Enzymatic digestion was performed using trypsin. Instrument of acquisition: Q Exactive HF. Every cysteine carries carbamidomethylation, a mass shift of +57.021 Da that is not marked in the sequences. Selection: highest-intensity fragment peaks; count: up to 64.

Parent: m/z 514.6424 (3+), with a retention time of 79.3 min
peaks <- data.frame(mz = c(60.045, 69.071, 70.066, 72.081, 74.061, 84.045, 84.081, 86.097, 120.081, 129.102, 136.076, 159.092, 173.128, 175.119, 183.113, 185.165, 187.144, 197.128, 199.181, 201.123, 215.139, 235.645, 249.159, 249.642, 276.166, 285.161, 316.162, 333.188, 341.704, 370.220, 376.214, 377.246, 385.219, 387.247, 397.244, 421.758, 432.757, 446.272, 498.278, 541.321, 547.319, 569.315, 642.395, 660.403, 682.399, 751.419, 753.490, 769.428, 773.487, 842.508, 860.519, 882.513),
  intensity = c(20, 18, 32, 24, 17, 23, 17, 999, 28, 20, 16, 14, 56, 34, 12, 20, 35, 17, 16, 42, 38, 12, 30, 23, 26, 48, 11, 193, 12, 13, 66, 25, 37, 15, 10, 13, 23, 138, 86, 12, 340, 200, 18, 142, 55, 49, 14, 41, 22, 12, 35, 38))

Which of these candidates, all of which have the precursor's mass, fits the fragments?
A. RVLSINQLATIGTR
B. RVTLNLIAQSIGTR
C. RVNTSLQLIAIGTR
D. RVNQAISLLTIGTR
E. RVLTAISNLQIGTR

D: RVNQAISLLTIGTR. For the b and y ions, the match counts are 5 for A, 4 for B, 5 for C, 19 for D and 4 for E.

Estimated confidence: high, 99%
Identified fragments: {"60.05": "immonium S", "72.08": "immonium V", "74.06": "immonium T", "84.05": "immonium Q-NH3", "86.10": "immonium L/I", "120.08": "b2-NH3++", "173.13": "internal IS-CO", "175.12": "y1", "183.11": "internal IS-H2O", "187.14": "internal LT-CO", "197.13": "internal LT-H2O", "201.12": "internal IS", "215.14": "internal LT", "249.64": "b4++", "276.17": "y2", "285.16": "b5++", "316.16": "y3-NH3", "333.19": "y3", "341.70": "b6++", "370.22": "b3", "376.21": "b7-H2O++", "385.22": "b7++", "387.25": "y7++", "421.76": "y8-H2O++", "432.76": "b8-H2O++", "446.27": "y4", "498.28": "b4", "541.32": "a5", "547.32": "y5", "569.32": "b5", "642.40": "y6-H2O", "660.40": "y6", "682.40": "b6", "751.42": "b7-H2O", "769.43": "b7", "773.49": "y7", "842.51": "y8-H2O", "860.52": "y8", "882.51": "b8"}